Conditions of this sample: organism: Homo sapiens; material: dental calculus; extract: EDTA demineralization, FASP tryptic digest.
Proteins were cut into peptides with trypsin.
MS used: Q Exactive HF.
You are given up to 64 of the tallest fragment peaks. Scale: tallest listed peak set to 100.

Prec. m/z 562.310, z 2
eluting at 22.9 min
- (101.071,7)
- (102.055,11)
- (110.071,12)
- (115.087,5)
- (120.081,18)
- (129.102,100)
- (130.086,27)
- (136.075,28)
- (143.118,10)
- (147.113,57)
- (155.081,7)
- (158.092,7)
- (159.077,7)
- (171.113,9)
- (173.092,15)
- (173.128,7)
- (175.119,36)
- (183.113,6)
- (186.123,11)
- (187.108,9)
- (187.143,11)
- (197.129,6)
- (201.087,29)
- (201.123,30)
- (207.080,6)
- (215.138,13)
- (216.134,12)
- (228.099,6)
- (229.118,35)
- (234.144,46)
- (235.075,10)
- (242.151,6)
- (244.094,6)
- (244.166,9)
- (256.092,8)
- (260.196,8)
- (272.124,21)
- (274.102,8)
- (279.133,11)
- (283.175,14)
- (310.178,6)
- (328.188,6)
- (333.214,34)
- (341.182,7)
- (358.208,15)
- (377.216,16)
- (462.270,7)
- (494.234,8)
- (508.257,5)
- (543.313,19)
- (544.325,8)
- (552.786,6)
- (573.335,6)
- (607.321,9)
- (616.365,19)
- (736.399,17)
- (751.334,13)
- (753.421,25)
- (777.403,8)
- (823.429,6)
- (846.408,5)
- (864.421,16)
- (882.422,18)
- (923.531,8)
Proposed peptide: AEAVHGGELLK
Posterior probability: 99%
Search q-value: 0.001
Peak identities:
- (101.071,7) ?
- (102.055,11) imm(E)
- (110.071,12) imm(H)
- (115.087,5) ?
- (120.081,18) ?
- (129.102,100) y1-H2O
- (130.086,27) y1-NH3
- (136.075,28) ?
- (143.118,10) ?
- (147.113,57) y1
- (155.081,7) ?
- (158.092,7) ?
- (159.077,7) ?
- (171.113,9) ?
- (173.092,15) a2
- (173.128,7) ?
- (175.119,36) ?
- (183.113,6) ?
- (186.123,11) ?
- (187.108,9) ?
- (187.143,11) ?
- (197.129,6) ?
- (201.087,29) b2
- (201.123,30) ?
- (207.080,6) ?
- (215.138,13) ?
- (216.134,12) ?
- (228.099,6) ?
- (229.118,35) ?
- (234.144,46) ?
- (235.075,10) ?
- (242.151,6) ?
- (244.094,6) GGE internal
- (244.166,9) ?
- (256.092,8) ?
- (260.196,8) y2
- (272.124,21) b3
- (274.102,8) ?
- (279.133,11) ?
- (283.175,14) ?
- (310.178,6) ?
- (328.188,6) ?
- (333.214,34) ?
- (341.182,7) ?
- (358.208,15) ?
- (377.216,16) y7²⁺
- (462.270,7) y9²⁺
- (494.234,8) ?
- (508.257,5) ?
- (543.313,19) ?
- (544.325,8) ?
- (552.786,6) ?
- (573.335,6) ?
- (607.321,9) ?
- (616.365,19) y6
- (736.399,17) y7-NH3
- (751.334,13) b8
- (753.421,25) y7
- (777.403,8) ?
- (823.429,6) ?
- (846.408,5) b9-H2O
- (864.421,16) b9
- (882.422,18) ?
- (923.531,8) y9